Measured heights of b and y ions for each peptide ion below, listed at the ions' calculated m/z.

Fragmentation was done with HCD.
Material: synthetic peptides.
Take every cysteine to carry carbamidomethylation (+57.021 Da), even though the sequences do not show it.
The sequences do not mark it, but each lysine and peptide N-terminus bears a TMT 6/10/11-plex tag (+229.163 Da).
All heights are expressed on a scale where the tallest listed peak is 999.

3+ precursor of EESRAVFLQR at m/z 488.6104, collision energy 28
175.119,170 [y1];
303.178,20 [y2];
359.213,50 [b1];
366.198,130 [b4^2];
401.716,20 [b5^2];
416.262,50 [y3];
451.251,30 [b6^2];
488.255,509 [b2];
488.788,999 [y8^2];
524.785,110 [b7^2];
553.309,40 [y9^2];
563.330,120 [y4];
581.327,150 [b8^2];
645.356,150 [b9^2];
662.398,50 [y5];
733.436,60 [y6]

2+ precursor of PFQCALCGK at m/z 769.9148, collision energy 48
327.223,150 [b1];
376.276,599 [y1];
433.297,639 [y2];
474.291,999 [b2];
593.328,519 [y3];
602.350,869 [b3];
706.412,200 [y4];
762.381,609 [b4];
777.449,130 [y5];
833.418,200 [b5];
937.480,60 [y6];
946.502,80 [b6]

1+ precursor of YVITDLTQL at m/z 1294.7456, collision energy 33
260.160,10 [y2];
361.208,10 [y3];
393.234,380 [b1];
492.302,609 [b2];
605.386,450 [b3];
706.434,190 [b4];
803.451,50 [y7];
821.461,999 [b5];
934.545,320 [b6];
1035.592,200 [b7];
1163.651,90 [b8]

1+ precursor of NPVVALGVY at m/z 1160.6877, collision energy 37
182.081,10 [y1];
344.213,999 [b1];
441.266,430 [b2];
540.334,989 [b3];
639.403,879 [b4];
710.440,689 [b5];
823.524,160 [b6];
880.545,180 [b7];
979.614,30 [b8]

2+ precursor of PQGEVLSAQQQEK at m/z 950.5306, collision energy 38
327.223,40 [b1];
376.276,999 [y1];
455.282,470 [b2];
505.318,420 [y2];
512.303,200 [b3];
633.377,320 [y3];
641.346,889 [b4];
740.414,589 [b5];
761.435,240 [y4];
853.498,430 [b6];
889.494,170 [y5];
940.530,290 [b7];
960.531,190 [y6];
1011.567,160 [b8];
1047.563,320 [y7];
1139.626,180 [b9];
1160.647,180 [y8];
1259.716,90 [y9];
1267.684,90 [b10];
1388.758,30 [y10];
1395.743,60 [b11];
1445.780,80 [y11];
1524.786,60 [b12];
1573.838,20 [y12]